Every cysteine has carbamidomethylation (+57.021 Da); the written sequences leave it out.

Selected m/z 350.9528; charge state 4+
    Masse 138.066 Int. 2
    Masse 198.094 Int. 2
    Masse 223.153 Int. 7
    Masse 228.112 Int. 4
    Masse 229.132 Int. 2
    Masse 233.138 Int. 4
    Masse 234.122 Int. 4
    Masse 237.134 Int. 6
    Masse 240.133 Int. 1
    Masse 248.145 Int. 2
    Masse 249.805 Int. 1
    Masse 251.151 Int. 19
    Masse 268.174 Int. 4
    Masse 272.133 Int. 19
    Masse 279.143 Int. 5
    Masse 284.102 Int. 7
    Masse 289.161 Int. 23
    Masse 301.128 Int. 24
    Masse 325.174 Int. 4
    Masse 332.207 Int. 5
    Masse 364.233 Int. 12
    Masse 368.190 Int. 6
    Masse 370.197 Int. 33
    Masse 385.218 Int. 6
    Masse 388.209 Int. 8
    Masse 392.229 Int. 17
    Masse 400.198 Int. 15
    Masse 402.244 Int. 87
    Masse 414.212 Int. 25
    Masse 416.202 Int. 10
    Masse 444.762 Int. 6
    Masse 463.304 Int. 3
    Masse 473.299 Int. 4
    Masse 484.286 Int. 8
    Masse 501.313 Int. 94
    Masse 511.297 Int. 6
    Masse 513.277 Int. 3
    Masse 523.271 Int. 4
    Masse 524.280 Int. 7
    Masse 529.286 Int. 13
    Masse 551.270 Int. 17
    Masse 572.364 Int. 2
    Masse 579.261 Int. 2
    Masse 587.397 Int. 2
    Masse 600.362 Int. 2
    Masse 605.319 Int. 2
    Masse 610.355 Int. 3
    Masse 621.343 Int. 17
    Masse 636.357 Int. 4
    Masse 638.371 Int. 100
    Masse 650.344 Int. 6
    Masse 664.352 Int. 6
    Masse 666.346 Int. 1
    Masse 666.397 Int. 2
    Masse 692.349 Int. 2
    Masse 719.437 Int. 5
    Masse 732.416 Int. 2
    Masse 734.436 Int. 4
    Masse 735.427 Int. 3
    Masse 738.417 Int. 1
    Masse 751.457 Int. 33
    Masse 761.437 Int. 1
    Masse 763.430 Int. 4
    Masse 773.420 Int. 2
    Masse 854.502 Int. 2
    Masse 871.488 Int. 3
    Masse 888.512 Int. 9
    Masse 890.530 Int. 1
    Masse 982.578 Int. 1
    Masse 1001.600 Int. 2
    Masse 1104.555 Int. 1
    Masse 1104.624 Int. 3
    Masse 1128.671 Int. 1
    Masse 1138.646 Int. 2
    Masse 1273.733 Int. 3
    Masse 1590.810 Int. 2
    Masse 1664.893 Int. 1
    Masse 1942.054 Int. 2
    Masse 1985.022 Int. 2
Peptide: VYHLHIHVLGGR [low]; VYHIHLHVLGGR [low]
I/L variants: identical fragment masses.
Observed mass: 1399.782 Da
Ion assignments (best match): 289.16 [y3 +GGR], 402.24 [y4 +L], 501.31 [y5 +V], 638.37 [y6 +H], 751.46 [y7 +I], 888.51 [y8 +H], 444.76 [y8^2], 1001.60 [y9 +L], 1138.65 [y10 +H], 400.20 [b3 +VYH], 513.28 [b4 +L], 650.34 [b5 +H], 763.43 [b6 +I], 272.13 [y3-17], 385.22 [y4-17], 484.29 [y5-17], 621.34 [y6-17], 734.44 [y7-17], 871.49 [y8-17], 735.43 [a6], 223.15 [internal HL-28], 237.13 [internal HV], 251.15 [internal HL], 301.13 [internal YH], 364.23 [internal LHI], 388.21 [internal HLH], 414.21 [internal YHL], 463.30 [internal IHVL], 551.27 [internal YHLH]

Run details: The sample derives from Mus musculus. Peptides were generated by digestion with trypsin. Which instrument? timsTOF Pro. Note that fragments of known charge are reported as if singly charged.